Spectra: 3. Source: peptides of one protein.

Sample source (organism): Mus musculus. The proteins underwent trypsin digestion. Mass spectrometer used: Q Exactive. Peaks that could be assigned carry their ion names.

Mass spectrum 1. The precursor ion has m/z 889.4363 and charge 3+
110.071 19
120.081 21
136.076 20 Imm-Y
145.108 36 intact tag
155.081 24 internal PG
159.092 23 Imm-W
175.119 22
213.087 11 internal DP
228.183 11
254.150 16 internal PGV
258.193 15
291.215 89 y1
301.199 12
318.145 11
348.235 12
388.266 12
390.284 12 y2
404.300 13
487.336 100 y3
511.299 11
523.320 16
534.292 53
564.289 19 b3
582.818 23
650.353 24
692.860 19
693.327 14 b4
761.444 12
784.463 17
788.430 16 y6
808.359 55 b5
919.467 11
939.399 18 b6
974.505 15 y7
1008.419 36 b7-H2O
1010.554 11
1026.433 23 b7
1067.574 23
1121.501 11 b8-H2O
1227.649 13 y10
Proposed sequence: [iTRAQ4plex]-YQQEDMSLAQTPGVWGEDPVK[iTRAQ4plex] (prob. 99%)

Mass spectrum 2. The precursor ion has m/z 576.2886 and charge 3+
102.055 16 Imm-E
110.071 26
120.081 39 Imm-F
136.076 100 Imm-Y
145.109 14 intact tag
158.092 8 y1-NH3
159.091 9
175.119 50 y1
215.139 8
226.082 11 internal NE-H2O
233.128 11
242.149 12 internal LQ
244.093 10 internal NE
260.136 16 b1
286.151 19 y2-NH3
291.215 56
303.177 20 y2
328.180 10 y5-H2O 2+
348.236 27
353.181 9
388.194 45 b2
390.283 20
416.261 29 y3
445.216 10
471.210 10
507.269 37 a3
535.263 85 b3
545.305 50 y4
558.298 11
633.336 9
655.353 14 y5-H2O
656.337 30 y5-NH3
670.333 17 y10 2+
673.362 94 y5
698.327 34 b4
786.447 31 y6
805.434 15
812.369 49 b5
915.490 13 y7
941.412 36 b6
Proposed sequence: [iTRAQ4plex]-DQFYNELQEIQR (prob. 99%)

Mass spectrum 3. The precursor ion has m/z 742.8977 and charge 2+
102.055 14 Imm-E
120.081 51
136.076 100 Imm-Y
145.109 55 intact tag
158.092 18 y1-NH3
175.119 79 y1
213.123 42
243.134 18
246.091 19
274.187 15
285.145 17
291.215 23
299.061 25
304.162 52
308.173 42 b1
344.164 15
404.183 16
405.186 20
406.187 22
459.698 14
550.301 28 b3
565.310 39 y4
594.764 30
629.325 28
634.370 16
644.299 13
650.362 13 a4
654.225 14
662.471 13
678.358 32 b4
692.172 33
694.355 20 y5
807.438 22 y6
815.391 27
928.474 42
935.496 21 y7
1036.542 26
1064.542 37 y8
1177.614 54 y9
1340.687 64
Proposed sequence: [iTRAQ4plex]-YLEQLENYLR (prob. 99%)

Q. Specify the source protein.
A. Translin-associated factor X-interacting protein 1 (Tsnaxip1, Q99P25).

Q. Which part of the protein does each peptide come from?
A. YLEQLENYLR (93-102), YQQEDMSLAQTPGVWGEDPVK (252-272), DQFYNELQEIQR (350-361).

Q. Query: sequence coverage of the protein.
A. Sequence coverage: 43/704 residues, 6%.